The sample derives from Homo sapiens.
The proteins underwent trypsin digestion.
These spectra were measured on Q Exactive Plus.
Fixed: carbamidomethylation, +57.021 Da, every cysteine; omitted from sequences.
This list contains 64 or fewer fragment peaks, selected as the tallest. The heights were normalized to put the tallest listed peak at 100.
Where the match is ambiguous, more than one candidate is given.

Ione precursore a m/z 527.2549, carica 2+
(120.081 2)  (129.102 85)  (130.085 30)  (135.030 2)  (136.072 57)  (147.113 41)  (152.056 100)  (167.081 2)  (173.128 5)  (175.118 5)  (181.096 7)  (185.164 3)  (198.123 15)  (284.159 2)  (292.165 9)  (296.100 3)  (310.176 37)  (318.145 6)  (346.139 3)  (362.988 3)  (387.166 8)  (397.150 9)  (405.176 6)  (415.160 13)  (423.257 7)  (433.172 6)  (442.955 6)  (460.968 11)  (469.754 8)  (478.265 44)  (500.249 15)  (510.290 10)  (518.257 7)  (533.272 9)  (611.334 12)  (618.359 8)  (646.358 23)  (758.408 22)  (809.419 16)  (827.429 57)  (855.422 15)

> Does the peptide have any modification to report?
Yes. To report: phosphorylation on S2.

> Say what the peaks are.
120.08 immonium F, 129.10 y1-H2O, 130.09 y1-NH3, 147.11 y1, 198.12 b2-H3PO4, 292.17 y2-H2O, 296.10 b2, 310.18 y2, 423.26 y3, 478.27 precursor-H3PO4 2+, 510.29 y4, 533.27 b5-H3PO4, 611.33 y5, 646.36 b6-H3PO4, 758.41 y6, 809.42 b7-H3PO4, 827.43 y7-H3PO4

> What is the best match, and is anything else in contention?
KS[+79.9663]FTSLYK
Estimated probability: 99%

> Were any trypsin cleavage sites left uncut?
Count: 1. Location: after K1.

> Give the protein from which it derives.
Centrosomal protein of 170 kDa (CEP170, Q5SW79), residues 957 to 964.

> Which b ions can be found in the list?
b2.